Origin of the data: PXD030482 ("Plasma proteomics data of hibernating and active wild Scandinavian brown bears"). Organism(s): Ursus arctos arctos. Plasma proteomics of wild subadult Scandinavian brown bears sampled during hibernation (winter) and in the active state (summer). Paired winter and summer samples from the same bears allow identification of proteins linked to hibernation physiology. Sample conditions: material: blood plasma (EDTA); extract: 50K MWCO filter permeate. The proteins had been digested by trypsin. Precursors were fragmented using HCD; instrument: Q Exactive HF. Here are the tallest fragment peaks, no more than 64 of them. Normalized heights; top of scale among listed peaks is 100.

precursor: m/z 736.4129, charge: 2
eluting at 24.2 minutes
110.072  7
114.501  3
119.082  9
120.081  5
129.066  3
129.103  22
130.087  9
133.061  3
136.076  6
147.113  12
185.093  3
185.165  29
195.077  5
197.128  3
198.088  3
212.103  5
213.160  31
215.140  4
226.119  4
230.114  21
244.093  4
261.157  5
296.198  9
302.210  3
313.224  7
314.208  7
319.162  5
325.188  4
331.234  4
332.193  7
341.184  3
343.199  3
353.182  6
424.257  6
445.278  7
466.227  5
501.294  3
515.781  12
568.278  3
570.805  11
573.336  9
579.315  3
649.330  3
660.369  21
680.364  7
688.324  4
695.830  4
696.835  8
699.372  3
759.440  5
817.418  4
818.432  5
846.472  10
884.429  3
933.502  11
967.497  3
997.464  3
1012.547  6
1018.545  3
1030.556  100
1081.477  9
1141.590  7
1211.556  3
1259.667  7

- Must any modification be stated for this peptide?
  Negative.

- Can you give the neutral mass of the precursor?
  Neutral mass = 2 × (m/z − 1.00728) = 1470.811 Da.

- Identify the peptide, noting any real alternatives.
  VLTQPSSVSGALGQK
Certainty: very strong, 99%

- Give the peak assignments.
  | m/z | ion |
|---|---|
| 129.07 | internal GA |
| 129.10 | y1-H2O |
| 130.09 | y1-NH3 |
| 147.11 | y1 |
| 185.09 | internal PS |
| 185.17 | a2 |
| 197.13 | internal LT-H2O |
| 212.10 | internal TQ-H2O |
| 213.16 | b2 |
| 215.14 | internal LT |
| 226.12 | internal QP |
| 230.11 | internal TQ |
| 296.20 | b3-H2O |
| 314.21 | b3 |
| 325.19 | internal LTQ-H2O |
| 332.19 | y3 |
| 343.20 | internal LTQ |
| 424.26 | b4-H2O |
| 445.28 | y4 |
| 515.78 | y11(2+) |
| 570.81 | y12-H2O(2+) |
| 573.34 | y6 |
| 660.37 | y7 |
| 759.44 | y8 |
| 846.47 | y9 |
| 933.50 | y10 |
| 1012.55 | y11-H2O |
| 1030.56 | y11 |
| 1141.59 | y12-NH3 |
| 1259.67 | y13 |

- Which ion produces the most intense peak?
  The peak at m/z 1030.556 is y11: the last 11 residues (PSSVSGALGQK), charge 1+.

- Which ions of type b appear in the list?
  b2 and b3.

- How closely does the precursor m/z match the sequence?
  The calculated value is m/z 736.4094, and the resulting error is +4.8 ppm.

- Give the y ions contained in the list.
  y1, y3, y4, y6, y7, y8, y9, y10, y11 and y13.